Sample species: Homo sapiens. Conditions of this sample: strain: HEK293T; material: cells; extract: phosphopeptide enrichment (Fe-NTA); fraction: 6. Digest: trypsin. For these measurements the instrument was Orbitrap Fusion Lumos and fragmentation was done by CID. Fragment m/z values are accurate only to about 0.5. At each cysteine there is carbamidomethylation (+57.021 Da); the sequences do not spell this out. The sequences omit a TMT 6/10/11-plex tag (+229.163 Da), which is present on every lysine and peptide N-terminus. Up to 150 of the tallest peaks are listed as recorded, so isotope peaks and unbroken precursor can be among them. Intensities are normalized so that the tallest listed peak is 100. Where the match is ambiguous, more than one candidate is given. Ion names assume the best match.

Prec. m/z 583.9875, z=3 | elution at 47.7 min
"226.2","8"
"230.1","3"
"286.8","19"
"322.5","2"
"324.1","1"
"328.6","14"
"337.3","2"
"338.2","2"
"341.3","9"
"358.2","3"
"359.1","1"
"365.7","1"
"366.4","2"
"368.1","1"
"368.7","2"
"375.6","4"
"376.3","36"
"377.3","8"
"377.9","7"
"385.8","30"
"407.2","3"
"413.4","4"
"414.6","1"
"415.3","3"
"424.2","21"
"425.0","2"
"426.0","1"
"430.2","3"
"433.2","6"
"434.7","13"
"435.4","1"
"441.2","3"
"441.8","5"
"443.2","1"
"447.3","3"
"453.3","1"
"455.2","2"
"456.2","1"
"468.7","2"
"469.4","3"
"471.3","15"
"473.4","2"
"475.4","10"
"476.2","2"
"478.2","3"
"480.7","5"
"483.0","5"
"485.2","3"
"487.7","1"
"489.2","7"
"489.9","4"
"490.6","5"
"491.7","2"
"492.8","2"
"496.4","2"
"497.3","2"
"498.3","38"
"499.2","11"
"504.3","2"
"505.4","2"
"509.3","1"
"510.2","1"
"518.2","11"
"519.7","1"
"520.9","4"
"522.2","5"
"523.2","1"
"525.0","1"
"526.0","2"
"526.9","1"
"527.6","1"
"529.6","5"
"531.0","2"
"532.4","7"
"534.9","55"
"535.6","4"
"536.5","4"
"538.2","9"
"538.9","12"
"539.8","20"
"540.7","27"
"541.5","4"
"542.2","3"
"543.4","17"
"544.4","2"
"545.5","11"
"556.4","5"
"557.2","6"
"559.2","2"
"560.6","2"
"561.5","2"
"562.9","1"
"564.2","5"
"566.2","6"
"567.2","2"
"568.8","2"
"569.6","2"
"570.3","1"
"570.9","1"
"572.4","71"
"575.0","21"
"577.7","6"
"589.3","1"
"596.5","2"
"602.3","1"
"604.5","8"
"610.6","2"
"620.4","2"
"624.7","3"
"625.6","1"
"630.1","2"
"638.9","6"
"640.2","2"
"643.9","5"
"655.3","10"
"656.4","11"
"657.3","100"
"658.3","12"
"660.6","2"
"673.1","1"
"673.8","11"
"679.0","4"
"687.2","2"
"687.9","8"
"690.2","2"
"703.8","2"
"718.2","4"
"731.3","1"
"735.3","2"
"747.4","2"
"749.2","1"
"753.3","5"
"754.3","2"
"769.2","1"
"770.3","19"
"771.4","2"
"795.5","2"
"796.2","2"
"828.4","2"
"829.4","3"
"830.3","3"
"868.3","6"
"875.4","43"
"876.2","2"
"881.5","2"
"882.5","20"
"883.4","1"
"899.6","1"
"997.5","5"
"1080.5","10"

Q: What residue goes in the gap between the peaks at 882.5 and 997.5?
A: Between the peaks lies a gap of 115.0, matching aspartate (D), for which the residue mass is 115.0.

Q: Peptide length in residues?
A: 11 residues long.

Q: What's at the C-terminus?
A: It is lysine (K).

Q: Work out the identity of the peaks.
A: 286.8 (y3++), 376.3 (y1), 385.8 (y5-H3PO4++), 430.2 (b2), 434.7 (y5++), 441.8 (b6++), 475.4 (y2), 476.2 (y2 isotope), 498.3 (y7-H3PO4++), 538.2 (y7-H2O++), 540.7 (b8-H3PO4++), 543.4 (b3), 544.4 (b3 isotope), 572.4 (y3), 604.5 (y8++), 655.3 (y4-H3PO4), 657.3 (b4), 658.3 (b4 isotope), 753.3 (y4), 754.3 (y4 isotope), 882.5 (b6), 883.4 (b6 isotope), 997.5 (b7), 1080.5 (b8-H3PO4)

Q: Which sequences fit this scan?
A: SLLNPQDT[Phospho]PVK, 99%